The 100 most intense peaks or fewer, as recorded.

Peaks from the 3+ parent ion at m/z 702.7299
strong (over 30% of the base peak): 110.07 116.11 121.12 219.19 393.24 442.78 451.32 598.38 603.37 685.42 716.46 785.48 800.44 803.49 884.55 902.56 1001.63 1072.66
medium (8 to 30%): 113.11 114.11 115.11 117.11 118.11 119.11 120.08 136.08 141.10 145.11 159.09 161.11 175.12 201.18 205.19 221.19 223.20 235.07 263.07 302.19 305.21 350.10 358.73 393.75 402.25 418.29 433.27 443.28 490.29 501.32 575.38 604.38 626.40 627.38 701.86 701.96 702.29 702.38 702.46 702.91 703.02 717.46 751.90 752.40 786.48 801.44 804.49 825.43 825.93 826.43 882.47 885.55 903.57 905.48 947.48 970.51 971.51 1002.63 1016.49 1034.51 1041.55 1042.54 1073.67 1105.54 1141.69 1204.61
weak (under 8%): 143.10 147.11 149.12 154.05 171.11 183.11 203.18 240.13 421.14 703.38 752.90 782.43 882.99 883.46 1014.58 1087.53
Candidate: (+304.21)-QGLLSVVASM(+15.99)DSFK(+304.21) [0.99]
Modified residues: an iTRAQ 8-plex tag on the N-terminus, oxidation on M10 and an iTRAQ 8-plex tag on K14; Molecular formula: C79[13C]14H156N22[15N]2O28S; Calculated monoisotopic mass: 2105.1652 Da; Precursor error: +1.3 ppm; Share of listed intensity explained: 64%; Bond coverage: 13 of 13; Taxon: Phaeodactylum tricornutum; Measured neutral mass: 2105.168 Da
Interpreted peaks:
ion	m/z
tag reporter	113.11
tag reporter	114.11
tag reporter	115.11
tag reporter	116.11
tag reporter	117.11
tag reporter	118.11
tag reporter	119.11
tag reporter	121.12
GL internal	171.11
SM(+15.99) internal	235.07
M(+15.99)D internal	263.07
SM(+15.99)D internal	350.10
ASM(+15.99)D internal	421.14
b1	433.27
y1	451.32
b2	490.29
a3	575.38
y2	598.38
b3	603.37
b3 M+1	604.38
y3	685.42
b4	716.46
b4 M+1	717.46
y11 2+	752.40
y11 2+ M+1	752.90
y4-H2O	782.43
b5-H2O	785.48
b5-H2O M+1	786.48
y4	800.44
y4 M+1	801.44
b5	803.49
b5 M+1	804.49
b6-H2O	884.55
b6-H2O M+1	885.55
b6	902.56
b6 M+1	903.57
y5	947.48
y6-CH4SO	970.51
y6-CH4SO M+1	971.51
b7	1001.63
b7 M+1	1002.63
y6	1034.51
y7-CH4SO	1041.55
b8	1072.66
b8 M+1	1073.67
y7-H2O	1087.53
y7	1105.54
b9-H2O	1141.69
y8	1204.61

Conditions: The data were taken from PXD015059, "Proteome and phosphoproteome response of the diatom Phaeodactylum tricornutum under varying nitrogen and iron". Derived from Phaeodactylum tricornutum. Recorded for this sample: material: cells. Cleavage enzyme: trypsin. Measurements were performed with LTQ Orbitrap Velos as the instrument.